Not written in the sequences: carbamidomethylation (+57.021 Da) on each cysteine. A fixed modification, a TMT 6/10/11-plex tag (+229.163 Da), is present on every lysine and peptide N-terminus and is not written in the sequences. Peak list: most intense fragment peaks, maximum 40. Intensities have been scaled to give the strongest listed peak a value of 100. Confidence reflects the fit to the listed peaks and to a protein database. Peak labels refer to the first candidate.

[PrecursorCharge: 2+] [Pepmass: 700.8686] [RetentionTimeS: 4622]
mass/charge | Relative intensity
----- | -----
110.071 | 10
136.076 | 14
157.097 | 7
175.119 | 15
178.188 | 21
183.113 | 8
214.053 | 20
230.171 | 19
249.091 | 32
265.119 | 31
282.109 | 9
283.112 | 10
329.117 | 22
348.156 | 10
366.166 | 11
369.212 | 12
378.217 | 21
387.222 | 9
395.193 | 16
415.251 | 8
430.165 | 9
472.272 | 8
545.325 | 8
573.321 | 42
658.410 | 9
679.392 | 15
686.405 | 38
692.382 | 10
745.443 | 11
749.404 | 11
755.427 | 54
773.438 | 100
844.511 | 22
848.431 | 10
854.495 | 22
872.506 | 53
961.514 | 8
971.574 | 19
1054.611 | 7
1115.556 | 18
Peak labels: 136.076 is immonium Y, 230.171 is whole tag, 249.091 is int. TM[Oxidation], 265.119 is y2-CH4SO, 329.117 is y2, 366.166 is y3-CH4SO, 387.222 is int. SVVT, 415.251 is b2, 430.165 is y3, 472.272 is b3, 545.325 is a4, 573.321 is b4, 658.410 is a5, 686.405 is b5, 745.443 is a6, 755.427 is b6-H2O, 773.438 is b6, 844.511 is a7, 854.495 is b7-H2O, 872.506 is b7, 971.574 is b8, 1054.611 is b9-H2O
Suggested sequence: GQGTLSVVTM[Oxidation]Y
Match confidence: very high, 99%
Other candidates: none close
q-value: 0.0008
Protein match: Complement C3 (C3, P01024)
Species: Homo sapiens
Specificity: one end was not made by the enzyme
Residues whose order the peaks leave open: G1-Q2, M10-Y11

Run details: Sample: Homo sapiens. The study examines how exposure to conventional glucose-based peritoneal dialysis fluid changes the proteome of peritoneal vascular endothelium. Omental arterioles were micro-dissected from biopsies of children on peritoneal dialysis and of age-matched controls with normal renal function, then compared by TMT multiplexed proteomics; a parallel in vitro endothelial cell model tested dialysis fluid with and without alanyl-glutamine. Enzymatic digestion was performed using trypsin. Mass spectrometer Q Exactive, fragmentation HCD.